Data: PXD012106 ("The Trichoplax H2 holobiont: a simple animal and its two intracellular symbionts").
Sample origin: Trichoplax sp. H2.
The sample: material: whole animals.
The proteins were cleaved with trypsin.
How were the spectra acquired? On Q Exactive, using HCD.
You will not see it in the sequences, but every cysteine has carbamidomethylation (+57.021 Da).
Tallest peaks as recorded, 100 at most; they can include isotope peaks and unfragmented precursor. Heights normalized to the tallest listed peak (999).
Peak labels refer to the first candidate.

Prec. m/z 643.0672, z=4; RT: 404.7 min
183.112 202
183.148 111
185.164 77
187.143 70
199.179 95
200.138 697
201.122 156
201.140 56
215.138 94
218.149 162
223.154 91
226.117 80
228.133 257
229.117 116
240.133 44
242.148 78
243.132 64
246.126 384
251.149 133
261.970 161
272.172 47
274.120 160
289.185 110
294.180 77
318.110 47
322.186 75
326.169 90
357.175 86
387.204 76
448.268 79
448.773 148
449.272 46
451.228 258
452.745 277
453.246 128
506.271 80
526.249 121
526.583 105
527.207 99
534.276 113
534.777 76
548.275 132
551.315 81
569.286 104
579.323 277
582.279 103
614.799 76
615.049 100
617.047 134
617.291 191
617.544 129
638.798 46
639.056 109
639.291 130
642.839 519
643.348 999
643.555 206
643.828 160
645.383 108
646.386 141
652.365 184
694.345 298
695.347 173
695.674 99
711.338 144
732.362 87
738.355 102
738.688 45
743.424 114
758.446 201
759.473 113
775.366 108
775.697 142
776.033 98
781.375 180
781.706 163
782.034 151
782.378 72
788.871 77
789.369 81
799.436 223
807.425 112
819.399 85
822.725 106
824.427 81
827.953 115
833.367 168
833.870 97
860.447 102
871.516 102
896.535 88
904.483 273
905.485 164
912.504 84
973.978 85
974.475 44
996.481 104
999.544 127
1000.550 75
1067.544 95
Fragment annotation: 200.138 is a(2), 201.140 is a(2) 13C, 226.117 is y(3)^2, 228.133 is b(2), 326.169 is int PLD, 357.175 is b(3), 451.228 is y(3), 452.745 is y(7)^2, 453.246 is y(7)^2 13C, 526.249 is y(12)^3, 526.583 is y(12)^3 13C, 534.276 is y(8)^2, 534.777 is y(8)^2 13C, 579.323 is y(4), 638.798 is precursor-17^4, 694.345 is y(5), 695.347 is y(5) 13C, 711.338 is y(11)-18^2, 738.355 is y(17)^3, 738.688 is y(17)^3 13C, 781.375 is y(18)^3, 781.706 is y(18)^3 13C, 782.034 is y(18)^3 13C2, 788.871 is y(12)^2, 789.369 is y(12)^2 13C, 807.425 is y(6), 833.367 is b(13)^2, 833.870 is b(13)^2 13C, 904.483 is y(7), 905.485 is y(7) 13C, 973.978 is y(15)^2, 974.475 is y(15)^2 13C, 1067.544 is y(8)
Potential peptides:
* NLEEHLEKHQDEYPLDKFER	highly likely
Molecular formula: C113H169N31O38
Calculated mass: 2568.2245 Da
Precursor mass error: +5.9 ppm
Cleavages seen: 10 of 19
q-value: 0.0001
Protein match: 2-oxoisovalerate dehydrogenase subunit alpha (TRIADDRAFT_63370, B3S5B4)
Residues: 322-341
Measured neutral mass: 2568.240 Da
Residues the ladder does not order: N1-L2, E4-H5, L6-K8, H9-E12, F18-R20